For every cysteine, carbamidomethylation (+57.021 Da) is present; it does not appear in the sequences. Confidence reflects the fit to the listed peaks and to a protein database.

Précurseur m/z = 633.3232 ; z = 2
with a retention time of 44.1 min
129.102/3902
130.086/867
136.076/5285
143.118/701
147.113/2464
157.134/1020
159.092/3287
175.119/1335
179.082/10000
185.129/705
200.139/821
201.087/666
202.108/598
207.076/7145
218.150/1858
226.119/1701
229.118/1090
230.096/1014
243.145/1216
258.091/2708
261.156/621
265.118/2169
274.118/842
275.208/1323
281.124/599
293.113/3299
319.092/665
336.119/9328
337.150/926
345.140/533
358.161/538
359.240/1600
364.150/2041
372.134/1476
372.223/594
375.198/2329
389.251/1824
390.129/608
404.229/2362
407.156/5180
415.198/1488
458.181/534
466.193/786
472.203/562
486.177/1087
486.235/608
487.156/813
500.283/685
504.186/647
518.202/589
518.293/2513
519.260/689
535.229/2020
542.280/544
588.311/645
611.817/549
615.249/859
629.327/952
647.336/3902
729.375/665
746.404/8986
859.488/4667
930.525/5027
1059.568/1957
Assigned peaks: 147.113 = y1 | 275.208 = y2 | 389.251 = y3 | 518.293 = y4 | 647.336 = y5 | 746.404 = y6 | 859.488 = y7 | 930.525 = y8 | 1059.568 = y9 | 207.076 = b1 | 336.119 = b2 | 407.156 = b3 | 129.102 = y1-H2O | 130.086 = y1-NH3 | 372.223 = y3-NH3 | 500.283 = y4-H2O | 629.327 = y5-H2O | 729.375 = y6-NH3 | 179.082 = a1 | 157.134 = internal-AI-CO | 185.129 = internal-AI | 201.087 = internal-EA | 229.118 = internal-VE | 243.145 = internal-NK | 358.161 = internal-VEE | 472.203 = internal-VEEN | 136.076 = Imm-Y
Hits:
1. [Carbamyl]-YEAIVEENKK (0.99)
Chemical formula: C55H88N14O20
Mass error: +1.5 ppm
Explained intensity: 64%
Cleavages seen: 9 of 9
Precursor neutral mass: 1264.632 Da

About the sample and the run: The sample comes from Homo sapiens. Sample conditions: clinical group: histologically normal; time: adult; material: CD4+ T cells; extract: basic reversed-phase peptide fractionation; method: basic reversed-phase fractionation, LTQ Orbitrap Elite; fraction: 12. enzyme=trypsin. Fragmented by HCD.